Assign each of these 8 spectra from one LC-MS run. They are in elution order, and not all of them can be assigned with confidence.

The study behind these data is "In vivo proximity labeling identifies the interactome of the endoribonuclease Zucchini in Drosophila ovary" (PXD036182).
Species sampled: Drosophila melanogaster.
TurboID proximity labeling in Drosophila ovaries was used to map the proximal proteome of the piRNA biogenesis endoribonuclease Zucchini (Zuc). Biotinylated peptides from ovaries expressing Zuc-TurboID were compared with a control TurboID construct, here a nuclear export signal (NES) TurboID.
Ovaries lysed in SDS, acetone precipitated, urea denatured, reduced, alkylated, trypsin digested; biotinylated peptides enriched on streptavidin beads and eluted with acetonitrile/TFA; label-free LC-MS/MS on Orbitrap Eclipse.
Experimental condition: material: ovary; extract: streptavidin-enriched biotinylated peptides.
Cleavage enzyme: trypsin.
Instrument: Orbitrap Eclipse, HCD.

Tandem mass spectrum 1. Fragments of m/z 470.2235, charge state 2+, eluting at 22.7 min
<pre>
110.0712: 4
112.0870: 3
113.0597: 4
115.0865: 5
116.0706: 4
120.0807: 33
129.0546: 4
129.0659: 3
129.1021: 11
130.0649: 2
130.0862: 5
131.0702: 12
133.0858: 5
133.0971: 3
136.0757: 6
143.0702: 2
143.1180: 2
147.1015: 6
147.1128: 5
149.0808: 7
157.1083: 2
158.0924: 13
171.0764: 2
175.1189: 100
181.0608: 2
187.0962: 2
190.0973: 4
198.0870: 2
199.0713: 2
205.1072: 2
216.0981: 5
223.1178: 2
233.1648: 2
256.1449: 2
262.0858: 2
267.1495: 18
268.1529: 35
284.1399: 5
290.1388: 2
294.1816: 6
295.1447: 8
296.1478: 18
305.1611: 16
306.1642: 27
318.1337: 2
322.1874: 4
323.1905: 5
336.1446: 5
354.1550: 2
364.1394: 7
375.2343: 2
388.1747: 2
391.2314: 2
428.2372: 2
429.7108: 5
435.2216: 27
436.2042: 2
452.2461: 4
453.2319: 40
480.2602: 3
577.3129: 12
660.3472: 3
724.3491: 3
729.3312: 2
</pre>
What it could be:
#1 TNM[+15.9949]PWFK (confidence 85%)
Marked peaks:
| m/z | ion |
|---|---|
| 120.0807 | imm. F |
| 129.1021 | y1-H2O |
| 130.0862 | y1-NH3 |
| 147.1128 | y1 |
| 198.0870 | b2-H2O |
| 199.0713 | b2-NH3 |
| 216.0981 | b2 |
| 294.1816 | y2 |
| 480.2602 | y3 |
| 577.3129 | y4 |
| 660.3472 | y5-CH4SO |
| 724.3491 | y5 |
| 729.3312 | b6-CH4SO |

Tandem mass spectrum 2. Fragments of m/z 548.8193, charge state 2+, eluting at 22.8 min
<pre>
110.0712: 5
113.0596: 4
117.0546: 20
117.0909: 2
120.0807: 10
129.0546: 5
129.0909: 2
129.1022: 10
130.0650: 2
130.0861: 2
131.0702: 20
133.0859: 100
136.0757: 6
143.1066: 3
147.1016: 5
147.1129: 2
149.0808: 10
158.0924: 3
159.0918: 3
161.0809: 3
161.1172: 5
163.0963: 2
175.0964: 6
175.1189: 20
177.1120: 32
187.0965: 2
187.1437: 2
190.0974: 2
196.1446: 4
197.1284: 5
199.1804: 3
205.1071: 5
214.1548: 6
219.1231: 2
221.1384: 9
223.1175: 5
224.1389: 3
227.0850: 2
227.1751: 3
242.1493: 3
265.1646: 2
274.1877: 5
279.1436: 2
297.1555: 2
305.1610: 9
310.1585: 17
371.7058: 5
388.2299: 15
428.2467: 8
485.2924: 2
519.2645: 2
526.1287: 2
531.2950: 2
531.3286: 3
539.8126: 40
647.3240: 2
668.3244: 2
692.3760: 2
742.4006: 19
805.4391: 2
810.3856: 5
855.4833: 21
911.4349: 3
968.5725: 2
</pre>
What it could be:
#1 QLLK[+226.0776]NVR (confidence 90%)
Marked peaks:
| m/z | ion |
|---|---|
| 158.0924 | y1-NH3 |
| 175.1189 | y1 |
| 214.1548 | a2 |
| 224.1389 | b2-H2O |
| 242.1493 | b2 |
| 274.1877 | y2 |
| 371.7058 | y4++ |
| 388.2299 | y3 |
| 428.2467 | y5++ |
| 539.8126 | precursor-H2O++ |
| 692.3760 | b4-NH3 |
| 742.4006 | y4 |
| 805.4391 | b5-H2O |
| 855.4833 | y5 |
| 968.5725 | y6 |

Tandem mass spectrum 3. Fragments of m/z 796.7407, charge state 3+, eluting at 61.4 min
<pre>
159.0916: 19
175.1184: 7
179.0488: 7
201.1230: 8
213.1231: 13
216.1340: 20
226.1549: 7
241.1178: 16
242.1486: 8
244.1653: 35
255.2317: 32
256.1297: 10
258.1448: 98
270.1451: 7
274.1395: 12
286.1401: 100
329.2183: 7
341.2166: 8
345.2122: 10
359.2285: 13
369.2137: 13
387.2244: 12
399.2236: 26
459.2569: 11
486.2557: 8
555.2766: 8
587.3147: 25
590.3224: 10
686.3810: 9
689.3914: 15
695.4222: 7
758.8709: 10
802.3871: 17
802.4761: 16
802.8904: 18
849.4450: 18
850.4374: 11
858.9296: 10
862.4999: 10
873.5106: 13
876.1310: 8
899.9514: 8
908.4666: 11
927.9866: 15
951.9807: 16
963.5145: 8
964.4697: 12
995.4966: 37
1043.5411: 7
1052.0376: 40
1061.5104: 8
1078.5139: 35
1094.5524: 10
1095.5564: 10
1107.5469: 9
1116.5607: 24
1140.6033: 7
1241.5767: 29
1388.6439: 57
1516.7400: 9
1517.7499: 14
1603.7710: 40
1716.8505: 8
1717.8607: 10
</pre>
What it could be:
#1 [+57.0215]-VELSSVISKFYNDYVQNTPK (confidence 70%)
Marked peaks:
| m/z | ion |
|---|---|
| 201.1230 | internal LS |
| 216.1340 | internal SK |
| 226.1549 | y2-H2O |
| 244.1653 | y2 |
| 256.1297 | internal SSV-H2O |
| 258.1448 | a2 |
| 274.1395 | internal SSV |
| 286.1401 | b2 |
| 329.2183 | internal ISK |
| 345.2122 | y3 |
| 387.2244 | internal LSSV |
| 399.2236 | b3 |
| 459.2569 | y4 |
| 486.2557 | b4 |
| 555.2766 | b5-H2O |
| 587.3147 | y5 |
| 686.3810 | y6 |
| 758.8709 | y12++ |
| 802.3871 | y13++ |
| 802.8904 | y13++ 13C |
| 849.4450 | y7 |
| 858.9296 | y14++ |
| 899.9514 | y15-NH3++ |
| 908.4666 | y15++ |
| 951.9807 | y16++ |
| 964.4697 | y8 |
| 995.4966 | y17++ |
| 1052.0376 | y18++ |
| 1078.5139 | y9 |
| 1107.5469 | y19-H2O++ |
| 1116.5607 | y19++ |
| 1241.5767 | y10 |
| 1388.6439 | y11 |
| 1516.7400 | y12 |
| 1517.7499 | y12 13C |
| 1603.7710 | y13 |
| 1716.8505 | y14 |
| 1717.8607 | y14 13C |

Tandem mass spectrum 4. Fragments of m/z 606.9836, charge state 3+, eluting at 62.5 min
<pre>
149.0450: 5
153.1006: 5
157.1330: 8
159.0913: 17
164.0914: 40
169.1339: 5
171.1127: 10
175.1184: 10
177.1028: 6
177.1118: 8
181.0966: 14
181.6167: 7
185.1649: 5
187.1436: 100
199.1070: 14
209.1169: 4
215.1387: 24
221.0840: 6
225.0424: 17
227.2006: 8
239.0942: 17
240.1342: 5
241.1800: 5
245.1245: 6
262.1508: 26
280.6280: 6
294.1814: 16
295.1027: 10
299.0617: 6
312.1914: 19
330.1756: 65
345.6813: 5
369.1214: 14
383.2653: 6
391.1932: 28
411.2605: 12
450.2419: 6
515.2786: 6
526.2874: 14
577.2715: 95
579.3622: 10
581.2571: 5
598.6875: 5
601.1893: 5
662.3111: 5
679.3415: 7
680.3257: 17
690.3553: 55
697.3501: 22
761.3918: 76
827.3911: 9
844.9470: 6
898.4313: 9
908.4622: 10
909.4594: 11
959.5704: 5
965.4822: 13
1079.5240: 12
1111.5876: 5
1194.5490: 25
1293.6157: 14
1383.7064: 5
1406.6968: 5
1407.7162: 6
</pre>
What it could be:
#1 TIPTLVDNGFALWESR (confidence 75%)
#2 TIPTLVDNGFAIWESR (confidence 25%)
Marked peaks, assuming the first:
| m/z | ion |
|---|---|
| 159.0913 | imm. W |
| 171.1127 | internal PT-CO |
| 175.1184 | y1 |
| 181.0966 | internal PT-H2O |
| 187.1436 | a2 |
| 199.1070 | internal PT |
| 215.1387 | b2 |
| 245.1245 | y2-NH3 |
| 262.1508 | y2 |
| 280.6280 | y4-NH3++ |
| 294.1814 | b3-H2O |
| 312.1914 | b3 |
| 345.6813 | y5++ |
| 391.1932 | y3 |
| 411.2605 | internal PTLV |
| 526.2874 | internal PTLVD |
| 577.2715 | y4 |
| 690.3553 | y5 |
| 761.3918 | y6 |
| 908.4622 | y7 |
| 909.4594 | y7 13C |
| 965.4822 | y8 |
| 1079.5240 | y9 |
| 1194.5490 | y10 |
| 1293.6157 | y11 |
| 1406.6968 | y12 |

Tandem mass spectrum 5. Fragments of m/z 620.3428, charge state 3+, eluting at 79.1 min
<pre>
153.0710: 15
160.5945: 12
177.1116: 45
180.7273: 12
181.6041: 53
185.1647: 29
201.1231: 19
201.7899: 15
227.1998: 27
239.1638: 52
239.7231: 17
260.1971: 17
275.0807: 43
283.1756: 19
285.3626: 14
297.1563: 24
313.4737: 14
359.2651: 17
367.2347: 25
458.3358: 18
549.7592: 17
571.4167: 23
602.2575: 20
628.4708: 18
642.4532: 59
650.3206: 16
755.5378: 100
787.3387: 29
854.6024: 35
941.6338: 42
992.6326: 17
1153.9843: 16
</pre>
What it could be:
#1 [+57.0215]-GC[+57.0215]IVDANMSVLALVVLK (confidence 85%)
Marked peaks:
| m/z | ion |
|---|---|
| 260.1971 | y2 |
| 275.0807 | b2 |
| 359.2651 | y3 |
| 458.3358 | y4 |
| 571.4167 | y5 |
| 602.2575 | b5 |
| 642.4532 | y6 |
| 755.5378 | y7 |
| 787.3387 | b7 |
| 854.6024 | y8 |
| 941.6338 | y9 |

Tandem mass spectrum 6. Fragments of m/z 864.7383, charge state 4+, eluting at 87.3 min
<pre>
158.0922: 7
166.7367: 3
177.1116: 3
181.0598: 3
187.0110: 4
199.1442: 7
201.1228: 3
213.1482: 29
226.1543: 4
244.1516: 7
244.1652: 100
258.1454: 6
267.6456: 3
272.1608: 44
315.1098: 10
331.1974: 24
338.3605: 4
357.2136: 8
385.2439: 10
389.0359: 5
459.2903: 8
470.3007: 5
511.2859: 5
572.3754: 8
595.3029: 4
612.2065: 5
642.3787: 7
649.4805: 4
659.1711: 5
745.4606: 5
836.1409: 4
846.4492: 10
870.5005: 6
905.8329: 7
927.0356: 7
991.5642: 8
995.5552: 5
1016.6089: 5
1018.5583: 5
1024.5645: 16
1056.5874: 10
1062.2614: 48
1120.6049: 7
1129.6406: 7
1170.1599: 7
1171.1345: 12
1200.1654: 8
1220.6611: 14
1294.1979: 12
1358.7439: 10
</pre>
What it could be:
#1 [+57.0215]-TIISGLVKFVTEEELNQRLVAVLC[+57.0215]NLKPSK (confidence 65%)
Marked peaks:
| m/z | ion |
|---|---|
| 201.1228 | internal IS |
| 226.1543 | internal KP |
| 244.1652 | a2 |
| 258.1454 | internal ISG |
| 272.1608 | b2 |
| 331.1974 | y3 |
| 357.2136 | internal SGLV |
| 385.2439 | b3 |
| 459.2903 | y4 |
| 511.2859 | b5-H2O |
| 572.3754 | y5 |
| 642.3787 | b6 |
| 846.4492 | y7 |
| 870.5005 | y15++ |
| 905.8329 | y23+++ |
| 927.0356 | y16++ |
| 991.5642 | y17++ |
| 995.5552 | y26+++ |
| 1016.6089 | b9 |
| 1024.5645 | y27+++ |
| 1062.2614 | y28+++ |
| 1120.6049 | y19++ |
| 1129.6406 | y10 |
| 1171.1345 | y20++ |
| 1220.6611 | y21++ |
| 1294.1979 | y22++ |

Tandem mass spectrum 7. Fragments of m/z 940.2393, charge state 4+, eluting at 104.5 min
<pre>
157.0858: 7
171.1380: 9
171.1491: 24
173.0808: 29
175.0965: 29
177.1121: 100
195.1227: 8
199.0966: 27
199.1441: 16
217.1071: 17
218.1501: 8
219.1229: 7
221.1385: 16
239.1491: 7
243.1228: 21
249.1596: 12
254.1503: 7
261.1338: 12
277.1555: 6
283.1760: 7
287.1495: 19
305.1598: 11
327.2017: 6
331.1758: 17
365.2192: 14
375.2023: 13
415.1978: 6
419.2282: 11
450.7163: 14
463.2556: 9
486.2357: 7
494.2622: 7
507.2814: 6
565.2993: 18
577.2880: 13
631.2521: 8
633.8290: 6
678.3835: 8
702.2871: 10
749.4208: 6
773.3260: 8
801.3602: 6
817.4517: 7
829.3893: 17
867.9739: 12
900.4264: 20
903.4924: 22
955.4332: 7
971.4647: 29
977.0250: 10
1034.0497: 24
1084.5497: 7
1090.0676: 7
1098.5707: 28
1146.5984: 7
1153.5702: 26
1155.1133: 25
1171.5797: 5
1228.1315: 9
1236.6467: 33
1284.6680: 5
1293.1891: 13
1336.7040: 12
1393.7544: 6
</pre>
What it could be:
#1 VVAGGGC[+57.0215]VEAALSIYLENFATSLASREQLAIAEFAK isolated at M+2 (confidence 99%)
Marked peaks:
| m/z | ion |
|---|---|
| 171.1491 | a2 |
| 199.1441 | b2 |
| 218.1501 | y2 |
| 249.1596 | internal IY-CO |
| 277.1555 | internal IY |
| 327.2017 | b4 |
| 365.2192 | y3 |
| 494.2622 | y4 |
| 565.2993 | y5 |
| 678.3835 | y6 |
| 749.4208 | y7 |
| 817.4517 | y15++ |
| 829.3893 | b9 |
| 867.9739 | y16++ |
| 900.4264 | b10 |
| 903.4924 | y17++ |
| 971.4647 | b11 |
| 977.0250 | y18++ |
| 1034.0497 | y19++ |
| 1084.5497 | b12 |
| 1090.0676 | y20-NH3++ |
| 1098.5707 | y20++ |
| 1146.5984 | y21-NH3++ |
| 1153.5702 | b13-H2O |
| 1155.1133 | y21++ |
| 1171.5797 | b13 |
| 1228.1315 | y22-NH3++ |
| 1236.6467 | y22++ |
| 1284.6680 | b14 |
| 1293.1891 | y23++ |
| 1336.7040 | y24++ |

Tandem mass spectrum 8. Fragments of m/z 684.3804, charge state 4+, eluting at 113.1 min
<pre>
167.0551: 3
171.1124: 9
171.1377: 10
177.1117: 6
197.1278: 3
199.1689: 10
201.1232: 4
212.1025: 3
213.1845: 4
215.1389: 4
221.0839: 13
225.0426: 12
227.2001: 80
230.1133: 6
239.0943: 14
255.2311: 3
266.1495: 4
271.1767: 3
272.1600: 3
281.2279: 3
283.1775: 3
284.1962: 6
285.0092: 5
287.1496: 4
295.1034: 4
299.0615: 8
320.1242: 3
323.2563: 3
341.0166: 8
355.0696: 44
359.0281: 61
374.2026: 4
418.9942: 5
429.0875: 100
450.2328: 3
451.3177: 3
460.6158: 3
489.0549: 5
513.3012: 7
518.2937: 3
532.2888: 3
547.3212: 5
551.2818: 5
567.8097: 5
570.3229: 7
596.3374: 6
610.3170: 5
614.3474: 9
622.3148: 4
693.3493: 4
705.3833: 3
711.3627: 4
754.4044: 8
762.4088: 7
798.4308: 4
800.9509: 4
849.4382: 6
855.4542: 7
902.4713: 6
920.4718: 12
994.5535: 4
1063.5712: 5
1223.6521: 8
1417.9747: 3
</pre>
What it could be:
#1 TGLLDLGKSLVALGFDLVASGGTATSLR isolated at M+2 (confidence 90%)
Marked peaks:
| m/z | ion |
|---|---|
| 271.1767 | y2-NH3 |
| 272.1600 | b3 |
| 547.3212 | y5 |
| 705.3833 | y7 |
| 762.4088 | y8 |
| 800.9509 | b16++ |
| 849.4382 | y9 |
| 902.4713 | y10-H2O |
| 920.4718 | y10 |